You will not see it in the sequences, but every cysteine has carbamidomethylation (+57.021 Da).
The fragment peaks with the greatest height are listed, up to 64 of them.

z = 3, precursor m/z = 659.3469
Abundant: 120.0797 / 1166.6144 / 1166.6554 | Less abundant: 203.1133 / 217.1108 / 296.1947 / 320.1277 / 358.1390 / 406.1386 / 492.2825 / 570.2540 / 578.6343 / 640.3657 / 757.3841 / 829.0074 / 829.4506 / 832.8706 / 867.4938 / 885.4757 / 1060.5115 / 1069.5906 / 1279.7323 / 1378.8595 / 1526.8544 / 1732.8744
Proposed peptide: GDFMFVIPALQVAHFQR
Chance of being right: 90%
Theoretical neutral mass: 1975.0138 Da
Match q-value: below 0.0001
Measured neutral mass: 1975.019 Da
Assigned peaks:
* 120.08 = immonium F
* 217.11 = y3-NH3++
* 320.13 = b3+
* 640.37 = y11++
* 885.48 = y7+
* 1069.59 = y9+
* 1166.66 = y10+
* 1279.73 = y11+

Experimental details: The sample analysed here came from Mus musculus. Enzyme used for proteolysis: trypsin. Instrument = TripleTOF 5600.